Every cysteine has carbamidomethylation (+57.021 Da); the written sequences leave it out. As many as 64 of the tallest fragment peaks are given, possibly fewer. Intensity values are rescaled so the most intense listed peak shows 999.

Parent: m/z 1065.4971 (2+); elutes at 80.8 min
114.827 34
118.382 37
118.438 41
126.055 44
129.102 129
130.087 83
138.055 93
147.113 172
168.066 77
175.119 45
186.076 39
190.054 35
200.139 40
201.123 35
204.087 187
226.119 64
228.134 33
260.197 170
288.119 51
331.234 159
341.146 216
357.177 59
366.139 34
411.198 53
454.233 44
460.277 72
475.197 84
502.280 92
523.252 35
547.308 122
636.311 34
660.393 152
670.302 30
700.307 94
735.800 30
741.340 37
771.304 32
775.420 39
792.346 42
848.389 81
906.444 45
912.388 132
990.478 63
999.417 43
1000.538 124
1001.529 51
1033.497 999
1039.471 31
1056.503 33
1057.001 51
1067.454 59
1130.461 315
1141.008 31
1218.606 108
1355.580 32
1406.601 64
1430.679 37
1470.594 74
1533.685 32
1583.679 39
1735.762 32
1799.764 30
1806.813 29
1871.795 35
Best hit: [Acetyl]-M[Oxidation]ERPQPDSMPQDLSEALK, very high
Mods: acetylation on the N-terminus and oxidation on M1 | Molecular formula: C88H144N24O33S2 | Calculated monoisotopic mass: 2128.9769 Da | Precursor mass error: +1.3 ppm | Explained intensity: 77% | Bond coverage: 14 of 17 | Measured neutral mass: 2128.980 Da | Order not shown by the fragments: P4-Q5, P6-D7, P10-Q11
Fragment matches: y1-H2O = 129.102, y1-NH3 = 130.087, y1 = 147.113, b1 = 190.054, int LS = 201.123, int PQ = 226.119, y2 = 260.197, int SEA = 288.119, y3 = 331.234, int QPD = 341.146, int QDL = 357.177, b3-CH4SO = 411.198, int PQDL = 454.233, y4 = 460.277, b3 = 475.197, y5 = 547.308, b5-CH4SO = 636.311, y6 = 660.393, int PQDLSE = 670.302, b5 = 700.307, b12++ = 735.800, y7 = 775.420, b13++ = 792.346, b7-CH4SO = 848.389, y16++ = 906.444, b7 = 912.388, b8 = 999.417, y9 = 1000.538, p-CH4SO++ = 1033.497, p-H2O++ = 1056.503, p-H2O++ isotope = 1057.001, b9 = 1130.461, y11 = 1218.606, b11 = 1355.580, b12-CH4SO = 1406.601, y13 = 1430.679, b12 = 1470.594, b13 = 1583.679, b15-CH4SO = 1735.762, b15 = 1799.764

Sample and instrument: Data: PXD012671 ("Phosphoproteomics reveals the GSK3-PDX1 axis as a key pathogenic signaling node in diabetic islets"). Species in the dataset: Homo sapiens and Mus musculus. Experimental condition: material: pancreatic islets. The proteins underwent trypsin digestion. Measured on Q Exactive (HCD).